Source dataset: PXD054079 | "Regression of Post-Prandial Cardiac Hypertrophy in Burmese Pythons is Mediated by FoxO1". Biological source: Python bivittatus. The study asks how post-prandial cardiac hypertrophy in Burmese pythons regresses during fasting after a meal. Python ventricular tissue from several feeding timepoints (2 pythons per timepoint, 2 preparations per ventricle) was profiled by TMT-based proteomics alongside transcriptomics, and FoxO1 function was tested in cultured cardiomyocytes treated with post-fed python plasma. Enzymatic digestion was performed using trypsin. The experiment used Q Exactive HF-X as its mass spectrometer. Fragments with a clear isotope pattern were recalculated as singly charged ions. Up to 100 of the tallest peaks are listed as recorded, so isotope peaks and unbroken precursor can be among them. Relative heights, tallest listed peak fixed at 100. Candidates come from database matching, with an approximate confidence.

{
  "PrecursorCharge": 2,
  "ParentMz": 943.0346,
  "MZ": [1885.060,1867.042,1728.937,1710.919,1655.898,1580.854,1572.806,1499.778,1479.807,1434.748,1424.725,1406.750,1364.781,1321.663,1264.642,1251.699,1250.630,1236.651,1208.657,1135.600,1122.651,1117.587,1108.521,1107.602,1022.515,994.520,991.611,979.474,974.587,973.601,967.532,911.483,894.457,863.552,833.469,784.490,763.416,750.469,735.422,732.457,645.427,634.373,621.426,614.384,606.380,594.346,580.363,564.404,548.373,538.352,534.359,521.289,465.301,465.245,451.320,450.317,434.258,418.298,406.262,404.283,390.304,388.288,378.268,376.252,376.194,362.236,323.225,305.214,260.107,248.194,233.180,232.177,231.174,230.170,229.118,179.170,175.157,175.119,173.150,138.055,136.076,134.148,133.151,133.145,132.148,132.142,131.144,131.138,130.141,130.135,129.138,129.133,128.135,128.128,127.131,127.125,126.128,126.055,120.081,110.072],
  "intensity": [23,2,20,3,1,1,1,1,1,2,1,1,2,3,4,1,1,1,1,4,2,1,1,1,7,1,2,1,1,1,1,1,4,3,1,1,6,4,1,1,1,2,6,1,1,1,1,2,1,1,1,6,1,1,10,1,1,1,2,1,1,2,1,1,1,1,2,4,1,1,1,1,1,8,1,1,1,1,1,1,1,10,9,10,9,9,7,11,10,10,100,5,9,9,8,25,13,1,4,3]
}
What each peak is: 451.32 = y1 +K[+304.2071] | 564.40 = y2 +L | 621.43 = y3 +G | 750.47 = y4 +E | 863.55 = y5 +I | 991.61 = y6 +Q | 1122.65 = y7 +M | 1251.70 = y8 +E | 1364.78 = y9 +L | 1479.81 = y10 +D | 406.26 = b1 +[+304.2071]-T | 521.29 = b2 +D | 634.37 = b3 +L | 763.42 = b4 +E | 894.46 = b5 +M | 1022.52 = b6 +Q | 1135.60 = b7 +I | 1264.64 = b8 +E | 1321.66 = b9 +G | 1434.75 = b10 +L | 732.46 = y4-H2O | 973.60 = y6-H2O | 974.59 = y6-NH3 | 1117.59 = b7-H2O | 378.27 = a1 | 606.38 = a3 | 735.42 = a4 | 994.52 = a6 | 1107.60 = a7 | 1236.65 = a8 | 1406.75 = a10 | 1885.06 = precursor | 229.12 = int DL | 260.11 = int MQ | 305.21 = tag ion | 126.13 = reporter | 127.13 = reporter | 127.13 = reporter | 128.13 = reporter | 128.14 = reporter | 129.13 = reporter | 129.14 = reporter | 130.14 = reporter | 130.14 = reporter | 131.14 = reporter | 131.14 = reporter | 132.14 = reporter | 132.15 = reporter | 133.15 = reporter | 133.15 = reporter | 134.15 = reporter
Peptide call: [+304.2071]-TDLEMQIEGLK[+304.2071] [99%]
Elemental formula: C70[13C]14H143N15[15N]4O26S; Precursor mass error: +1.2 ppm; Share of listed intensity explained: 85%; Cleavages seen: 10 of 10; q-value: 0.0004